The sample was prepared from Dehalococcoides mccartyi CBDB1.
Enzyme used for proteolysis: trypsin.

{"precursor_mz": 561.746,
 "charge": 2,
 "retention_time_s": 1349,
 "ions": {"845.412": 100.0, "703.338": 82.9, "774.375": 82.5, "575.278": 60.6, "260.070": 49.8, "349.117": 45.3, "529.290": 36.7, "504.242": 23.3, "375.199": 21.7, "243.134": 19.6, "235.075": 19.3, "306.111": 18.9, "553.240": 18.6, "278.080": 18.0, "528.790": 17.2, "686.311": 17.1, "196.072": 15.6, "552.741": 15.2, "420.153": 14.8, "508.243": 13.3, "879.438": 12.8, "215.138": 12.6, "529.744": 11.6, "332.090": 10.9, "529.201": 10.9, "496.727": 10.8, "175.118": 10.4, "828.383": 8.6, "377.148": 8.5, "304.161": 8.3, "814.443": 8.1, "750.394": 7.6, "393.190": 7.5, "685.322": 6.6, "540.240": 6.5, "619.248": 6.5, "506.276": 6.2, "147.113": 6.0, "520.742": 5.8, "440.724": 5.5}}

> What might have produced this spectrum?
1. (+43.01)-SM(+15.99)AAQAEAER | 90%

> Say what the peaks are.
175.12 = y1; 260.07 = b2-H2O; 278.08 = b2; 304.16 = y2; 349.12 = b3; 375.20 = y3; 420.15 = b4; 496.73 = y9(2+); 504.24 = y4; 529.74 = prec-CH4SO(2+); 552.74 = prec-H2O(2+); 553.24 = prec-NH3(2+); 575.28 = y5; 619.25 = b6; 685.32 = y6-H2O; 686.31 = y6-NH3; 703.34 = y6; 774.38 = y7; 828.38 = y8-NH3; 845.41 = y8